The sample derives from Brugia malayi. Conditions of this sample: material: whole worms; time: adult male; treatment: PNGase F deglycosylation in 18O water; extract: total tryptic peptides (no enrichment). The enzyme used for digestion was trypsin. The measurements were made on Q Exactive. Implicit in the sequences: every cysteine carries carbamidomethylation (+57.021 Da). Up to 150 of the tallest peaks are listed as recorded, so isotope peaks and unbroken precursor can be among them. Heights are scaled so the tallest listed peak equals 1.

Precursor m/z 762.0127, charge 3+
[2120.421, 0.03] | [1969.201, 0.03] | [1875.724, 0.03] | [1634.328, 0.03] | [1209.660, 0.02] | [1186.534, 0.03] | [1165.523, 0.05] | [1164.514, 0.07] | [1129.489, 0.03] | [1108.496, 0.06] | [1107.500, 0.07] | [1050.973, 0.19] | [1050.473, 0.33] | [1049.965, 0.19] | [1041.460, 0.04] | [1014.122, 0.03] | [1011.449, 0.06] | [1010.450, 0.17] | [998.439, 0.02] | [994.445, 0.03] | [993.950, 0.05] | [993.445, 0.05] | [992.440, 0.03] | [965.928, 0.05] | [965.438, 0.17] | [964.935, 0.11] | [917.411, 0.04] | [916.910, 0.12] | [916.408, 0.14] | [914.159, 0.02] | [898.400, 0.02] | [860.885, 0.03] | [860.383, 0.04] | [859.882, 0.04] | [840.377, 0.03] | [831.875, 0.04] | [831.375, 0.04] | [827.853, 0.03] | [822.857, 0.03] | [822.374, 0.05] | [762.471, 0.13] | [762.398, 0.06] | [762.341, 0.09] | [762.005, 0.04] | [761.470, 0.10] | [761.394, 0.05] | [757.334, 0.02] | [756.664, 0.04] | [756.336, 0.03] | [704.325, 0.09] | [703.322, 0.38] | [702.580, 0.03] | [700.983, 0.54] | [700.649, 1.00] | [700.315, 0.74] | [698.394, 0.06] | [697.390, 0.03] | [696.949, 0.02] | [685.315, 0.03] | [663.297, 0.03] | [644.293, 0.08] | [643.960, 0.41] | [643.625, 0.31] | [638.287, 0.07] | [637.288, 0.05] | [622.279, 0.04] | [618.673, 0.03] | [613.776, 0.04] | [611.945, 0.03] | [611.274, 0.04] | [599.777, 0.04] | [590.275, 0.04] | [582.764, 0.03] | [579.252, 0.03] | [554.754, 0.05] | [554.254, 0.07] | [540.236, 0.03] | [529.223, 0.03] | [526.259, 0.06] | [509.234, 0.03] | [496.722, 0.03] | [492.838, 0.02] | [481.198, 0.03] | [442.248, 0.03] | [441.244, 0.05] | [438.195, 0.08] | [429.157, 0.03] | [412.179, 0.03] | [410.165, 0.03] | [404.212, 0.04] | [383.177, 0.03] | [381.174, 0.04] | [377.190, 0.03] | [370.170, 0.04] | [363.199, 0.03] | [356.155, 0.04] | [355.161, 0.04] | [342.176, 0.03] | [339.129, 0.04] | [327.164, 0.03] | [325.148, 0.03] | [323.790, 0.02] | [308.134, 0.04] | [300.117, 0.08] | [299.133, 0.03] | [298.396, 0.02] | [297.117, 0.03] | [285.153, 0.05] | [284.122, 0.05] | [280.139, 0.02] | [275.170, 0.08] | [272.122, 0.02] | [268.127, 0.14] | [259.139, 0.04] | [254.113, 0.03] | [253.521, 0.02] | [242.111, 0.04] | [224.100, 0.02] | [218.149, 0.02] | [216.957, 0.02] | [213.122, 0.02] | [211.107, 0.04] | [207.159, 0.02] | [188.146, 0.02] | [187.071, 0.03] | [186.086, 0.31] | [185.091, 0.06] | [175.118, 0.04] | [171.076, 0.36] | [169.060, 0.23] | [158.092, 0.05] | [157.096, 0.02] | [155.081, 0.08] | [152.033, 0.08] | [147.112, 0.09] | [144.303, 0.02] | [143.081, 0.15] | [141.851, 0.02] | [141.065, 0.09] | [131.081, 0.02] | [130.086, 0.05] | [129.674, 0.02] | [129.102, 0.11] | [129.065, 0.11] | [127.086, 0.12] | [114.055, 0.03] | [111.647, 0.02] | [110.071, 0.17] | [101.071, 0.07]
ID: GQP(ox)GPP(ox)GP(ox)AGQQGPP(ox)GHP(ox)GEEGAK (confidence 75%)
Observed mass: 2283.016 Da
Fragment ions:
* 700.649 = y22^3+i
* 700.315 = y22^3
* 700.983 = y22^3+2i
* 703.322 = y7
* 1050.473 = y22^2+i
* 186.086 = b2
* 169.060 = b2-NH3
* 1049.965 = y22^2
* 1050.973 = y22^2+2i
* 110.071 = imm(H)
* 1010.450 = y10
* 965.438 = y20^2+i
* 916.408 = y19^2
* 268.127 = internal P(ox)GP
* 916.910 = y19^2+i
* 964.935 = y20^2
* 129.102 = y1-H2O
* 762.341 = parent^3+i
* 147.112 = y1
* 704.325 = y7+i
* 275.170 = y3
* 300.117 = internal P(ox)GE
* 438.195 = internal P(ox)GPP(ox)G
* 1107.500 = y11
* 1164.514 = y12
* 101.071 = imm(Q)
* 554.254 = y11^2
* 1011.449 = y10+i
* 1108.496 = y11+i
* 130.086 = y1-NH3
* 284.122 = internal P(ox)GP(ox)
* 993.445 = y21^2
* 1165.523 = y12+i
* 554.754 = y11^2+i
* 158.092 = a2
* 993.950 = y21^2+i
* 822.374 = y8-H2O
* 404.212 = y4
* 762.005 = parent^3
* 917.411 = y19^2+2i
* 242.111 = internal GP(ox)A
* 860.383 = y18^2+i
* 1041.460 = y22-NH3^2
* 370.170 = internal P(ox)AGQ
* 339.129 = b4-NH3
* 355.161 = internal P(ox)GP(ox)A
* 356.155 = b4
* 859.882 = y18^2
* 590.275 = y6
* 756.664 = parent-NH3^3+i
* 831.875 = y17^2+i
* 381.174 = internal P(ox)GPP(ox)
* 308.134 = internal P(ox)GH
* 831.375 = y17^2
* 756.336 = parent-NH3^3
* 325.148 = internal GPP(ox)G
* 496.722 = y10-H2O^2
* 299.133 = b3
* 685.315 = y7-H2O
* 429.157 = internal P(ox)GEE
* 412.179 = y8-NH3^2
* 860.885 = y18^2+2i
* 540.236 = internal P(ox)GP(ox)AGQ
* 822.857 = y17-NH3^2
* 992.440 = b11
* 840.377 = y8
* 582.764 = y12^2
* 994.445 = y21^2+2i
* 509.234 = internal PP(ox)GP(ox)AG
* 218.149 = y2